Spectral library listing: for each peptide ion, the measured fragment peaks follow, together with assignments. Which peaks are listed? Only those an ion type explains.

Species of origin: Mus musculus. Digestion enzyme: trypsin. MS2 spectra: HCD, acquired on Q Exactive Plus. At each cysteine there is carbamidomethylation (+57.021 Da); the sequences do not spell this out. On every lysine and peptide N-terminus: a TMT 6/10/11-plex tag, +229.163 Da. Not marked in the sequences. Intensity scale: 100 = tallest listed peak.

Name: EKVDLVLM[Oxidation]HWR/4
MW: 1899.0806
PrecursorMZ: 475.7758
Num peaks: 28
110.071 15 imm(H)
158.092 2 y1-17
159.091 3 imm(W)
175.118 12 y1
230.169 8 cleaved tag
249.631 5 y3^2+
296.149 1 internal HW-28
324.144 2 internal HW
344.170 3 y2-17
358.738 6 b2^2+
359.215 2 b1
361.197 10 y2
408.271 4 b3^2+
459.776 4 parent-64^4+
460.027 4 parent-64^4+ 13C
465.785 100 b4^2+
481.228 2 y3-17
498.255 12 y3
522.327 36 b5^2+
571.861 20 b6^2+
581.292 13 y4-64
628.403 3 b7^2+
628.904 4 b7^2+ 13C
645.291 3 y4
694.376 9 y5-64
758.373 2 y5
793.445 1 y6-64
930.556 1 b4
Confidence: almost certain, 99%

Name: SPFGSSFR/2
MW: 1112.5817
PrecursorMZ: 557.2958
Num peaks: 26
112.087 8 imm(R-17)
120.080 52 imm(F)
158.092 27 y1-17
175.118 66 y1
217.133 11 internal PF-28
230.169 100 cleaved tag
245.127 5 internal PF
289.205 27 a1
302.148 8 internal PFG
305.159 14 y2-17
317.200 41 b1
322.185 6 y2
533.324 5 a3
548.289 9 parent-18^2+
553.271 7 y5
561.320 6 b3
618.341 13 b4
677.379 6 a5
687.361 6 b5-18
700.335 4 y6
705.372 15 b5
764.410 7 a6
774.393 7 b6-18
780.360 7 y7-17
792.405 13 b6
797.389 38 y7
Confidence: almost certain, 99%